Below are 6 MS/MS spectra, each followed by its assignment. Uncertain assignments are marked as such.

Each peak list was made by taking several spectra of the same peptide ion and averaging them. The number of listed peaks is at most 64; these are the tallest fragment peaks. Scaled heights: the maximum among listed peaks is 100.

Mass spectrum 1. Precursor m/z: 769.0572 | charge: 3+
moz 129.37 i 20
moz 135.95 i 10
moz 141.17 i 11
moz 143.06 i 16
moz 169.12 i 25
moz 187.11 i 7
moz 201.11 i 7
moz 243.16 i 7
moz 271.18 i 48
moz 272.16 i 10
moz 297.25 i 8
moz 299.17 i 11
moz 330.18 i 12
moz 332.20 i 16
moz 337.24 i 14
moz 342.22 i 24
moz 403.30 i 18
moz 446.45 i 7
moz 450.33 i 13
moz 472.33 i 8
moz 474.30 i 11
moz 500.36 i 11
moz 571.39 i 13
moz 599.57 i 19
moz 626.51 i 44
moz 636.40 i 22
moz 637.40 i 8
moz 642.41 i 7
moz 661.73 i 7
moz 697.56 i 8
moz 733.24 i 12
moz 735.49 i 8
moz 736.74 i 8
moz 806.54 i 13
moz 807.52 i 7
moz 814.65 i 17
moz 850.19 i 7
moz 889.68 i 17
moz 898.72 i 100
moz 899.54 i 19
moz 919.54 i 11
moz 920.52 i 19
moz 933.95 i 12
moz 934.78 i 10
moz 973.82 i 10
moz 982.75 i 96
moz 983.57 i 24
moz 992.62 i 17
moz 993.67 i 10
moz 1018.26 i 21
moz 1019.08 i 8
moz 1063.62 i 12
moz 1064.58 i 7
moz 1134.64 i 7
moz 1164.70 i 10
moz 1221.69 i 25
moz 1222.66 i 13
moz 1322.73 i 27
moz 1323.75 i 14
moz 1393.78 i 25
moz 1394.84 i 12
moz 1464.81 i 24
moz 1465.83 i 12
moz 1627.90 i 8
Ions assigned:
* 450.33 = y3 +FRK
* 636.40 = y5 +GE
* 735.49 = y6 +V
* 806.54 = y7 +A
* 992.62 = y9 +GE
* 1063.62 = y10 +A
* 1164.70 = y11 +T
* 1221.69 = y12 +G
* 1322.73 = y13 +T
* 661.73 = y13^2
* 1393.78 = y14 +A
* 697.56 = y14^2
* 1464.81 = y15 +A
* 733.24 = y15^2
* 1627.90 = y16 +Y
* 814.65 = y16^2
* 850.19 = y17^2 +A
* 898.72 = y18^2 +P
* 599.57 = y18^3
* 933.95 = y19^2 +A
* 982.75 = y20^2 +P
* 1018.26 = y21^2 +A
* 143.06 = b2 +AA
* 271.18 = b3 +Q
* 342.22 = b4 +A
* 571.39 = b13^2
* 889.68 = y18-H2O^2
* 919.54 = b21-H2O^2
* 243.16 = a3
* 637.40 = y5+i
* 807.52 = y7+i
* 993.67 = y9+i
* 1064.58 = y10+i
* 1222.66 = y12+i
* 1323.75 = y13+i
* 1394.84 = y14+i
* 1465.83 = y15+i
Top hit: AAQAPAPAYAATGTAGEAVGEFRK - near certain, 99%
Calculated mass: 2304.1499 Da | Residues the ladder does not order: G16-E17, G20-E21, F22-K24

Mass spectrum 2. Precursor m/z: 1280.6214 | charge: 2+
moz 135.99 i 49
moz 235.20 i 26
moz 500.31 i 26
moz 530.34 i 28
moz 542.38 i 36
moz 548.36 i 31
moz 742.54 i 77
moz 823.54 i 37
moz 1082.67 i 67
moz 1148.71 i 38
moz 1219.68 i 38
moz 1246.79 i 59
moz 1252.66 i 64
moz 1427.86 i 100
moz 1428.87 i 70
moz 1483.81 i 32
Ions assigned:
* 823.54 = y6
* 1082.67 = y9 +GSD
* 1483.81 = y14
* 742.54 = y14^2
* 1148.71 = b10
* 1219.68 = b11 +A
* 135.99 = Imm-Y
Top hit: AILVDEIWHAAGDSGSDIDWYVK - toss-up, 60%

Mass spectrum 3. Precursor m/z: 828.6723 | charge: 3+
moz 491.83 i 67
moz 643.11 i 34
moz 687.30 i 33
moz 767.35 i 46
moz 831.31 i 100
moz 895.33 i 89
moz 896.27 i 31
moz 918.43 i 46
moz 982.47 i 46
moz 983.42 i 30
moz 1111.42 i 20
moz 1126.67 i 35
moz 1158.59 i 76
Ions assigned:
* 895.33 = y7
* 982.47 = y8 +S
* 491.83 = y8^2
* 1111.42 = y9 +E
* 1158.59 = y20^2
* 643.11 = b6
* 687.30 = b13^2
* 896.27 = y7+i
* 983.42 = y8+i
Top hit: APDDDETDKAEGEESPM(+15.99)M(+15.99)ETVR - toss-up, 60%

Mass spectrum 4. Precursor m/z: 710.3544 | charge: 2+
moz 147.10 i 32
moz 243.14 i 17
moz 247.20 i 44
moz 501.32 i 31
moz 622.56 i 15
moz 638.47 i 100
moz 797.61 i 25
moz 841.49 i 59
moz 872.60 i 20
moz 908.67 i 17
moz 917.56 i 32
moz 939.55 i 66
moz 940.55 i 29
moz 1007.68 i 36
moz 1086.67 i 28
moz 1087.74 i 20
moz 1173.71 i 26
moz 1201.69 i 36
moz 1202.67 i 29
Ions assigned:
* 501.32 = y5
* 638.47 = y6 +H
* 939.55 = y9 +VSD
* 1086.67 = y10 +F
* 1201.69 = y11 +D
* 940.55 = y9+i
* 1087.74 = y10+i
* 1202.67 = y11+i
Top hit: AFDFVSDHLAAAR - very likely, 90%
Calculated mass: 1418.6943 Da | Residues the ladder does not order: A1-F2, V5-D7, L9-R13

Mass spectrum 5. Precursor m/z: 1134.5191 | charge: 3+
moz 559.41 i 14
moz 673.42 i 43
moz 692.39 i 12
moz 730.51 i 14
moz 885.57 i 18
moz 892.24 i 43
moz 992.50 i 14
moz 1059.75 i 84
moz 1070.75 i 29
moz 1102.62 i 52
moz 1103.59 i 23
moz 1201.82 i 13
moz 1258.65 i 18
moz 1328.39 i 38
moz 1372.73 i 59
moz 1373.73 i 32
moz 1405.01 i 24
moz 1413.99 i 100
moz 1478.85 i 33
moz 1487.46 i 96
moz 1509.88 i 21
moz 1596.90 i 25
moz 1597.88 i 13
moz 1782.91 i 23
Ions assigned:
* 673.42 = y6
* 885.57 = y8 +VI
* 1102.62 = y10 +GC(+57.02)
* 1201.82 = y11 +V
* 1258.65 = y12 +G
* 1372.73 = y14 +GG
* 1509.88 = y15 +H
* 1596.90 = y16 +S
* 1782.91 = y18 +GE
* 892.24 = y18^2
* 1059.75 = y21^2 +ATY
* 1328.39 = y25^2
* 1413.99 = y27^2 +GN
* 1487.46 = y28^2 +F
* 1405.01 = y27-H2O^2
* 559.41 = b6-NH3
* 730.51 = b8-NH3
* 1103.59 = y10+i
* 1373.73 = y14+i
* 1597.88 = y16+i
Top hit: ASGNVFGNYFQVATYGESHGGGVGC(+57.02)VISGC(+57.02)PPR - very likely, 90%
Calculated mass: 3400.5353 Da | Residues the ladder does not order: A1-V5, G7-N8, Y9-V12, A13-Y15, G16-E17, G24-C25, V26-I27, S28-R33

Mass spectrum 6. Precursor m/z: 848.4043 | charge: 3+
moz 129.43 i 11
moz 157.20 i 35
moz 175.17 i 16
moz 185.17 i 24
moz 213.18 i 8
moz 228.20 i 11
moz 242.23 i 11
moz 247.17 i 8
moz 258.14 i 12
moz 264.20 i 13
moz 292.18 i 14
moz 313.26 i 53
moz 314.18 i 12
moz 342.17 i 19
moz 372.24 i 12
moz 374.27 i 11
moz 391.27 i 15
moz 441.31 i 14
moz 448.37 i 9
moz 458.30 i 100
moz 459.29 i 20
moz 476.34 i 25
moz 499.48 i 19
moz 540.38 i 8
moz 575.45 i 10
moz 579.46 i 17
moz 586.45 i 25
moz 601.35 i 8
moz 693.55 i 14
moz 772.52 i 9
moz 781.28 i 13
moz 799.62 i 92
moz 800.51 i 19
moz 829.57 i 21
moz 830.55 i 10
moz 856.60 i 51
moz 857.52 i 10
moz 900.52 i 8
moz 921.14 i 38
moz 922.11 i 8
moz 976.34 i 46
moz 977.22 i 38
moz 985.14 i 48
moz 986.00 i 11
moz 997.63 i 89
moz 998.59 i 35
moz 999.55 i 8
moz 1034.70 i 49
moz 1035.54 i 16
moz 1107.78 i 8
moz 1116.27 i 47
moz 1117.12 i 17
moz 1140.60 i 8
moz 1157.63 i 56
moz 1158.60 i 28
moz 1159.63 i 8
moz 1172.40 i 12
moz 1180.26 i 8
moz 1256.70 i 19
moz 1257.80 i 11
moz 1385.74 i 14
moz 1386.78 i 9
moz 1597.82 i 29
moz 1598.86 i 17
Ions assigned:
* 175.17 = y1 +R
* 458.30 = y4 +PGE
* 586.45 = y5 +K
* 772.52 = y6 +W
* 829.57 = y7 +G
* 900.52 = y8 +A
* 997.63 = y9 +P
* 499.48 = y9^2
* 1157.63 = y10 +C(+57.02)
* 579.46 = y10^2
* 1256.70 = y11 +V
* 1385.74 = y12 +E
* 693.55 = y12^2
* 1597.82 = y14 +PD
* 799.62 = y14^2
* 856.60 = y15^2 +N
* 921.14 = y16^2 +E
* 985.14 = y17^2 +Q
* 1034.70 = y18^2 +V
* 1116.27 = y19^2 +Y
* 1180.26 = y20^2 +Q
* 185.17 = b2 +AL
* 313.26 = b3 +Q
* 476.34 = b4 +Y
* 575.45 = b5 +V
* 441.31 = y4-NH3
* 1107.78 = y19-NH3^2
* 448.37 = a4
* 157.20 = a2 or y1-H2O
* 1140.60 = b10-H2O or y10-NH3
* 830.55 = y7+i
* 998.59 = y9+i
* 1257.80 = y11+i
* 1598.86 = y14+i
Top hit: ALQYVQENPDEVC(+57.02)PAGWKPGER - near certain, 99%
Calculated mass: 2542.1911 Da | Residues the ladder does not order: A1-L2, P9-D10, P19-E21

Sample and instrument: Sample origin: Zea mays. The fragments were produced by HCD. MS2 resolution: low (0.5 m/z tolerance).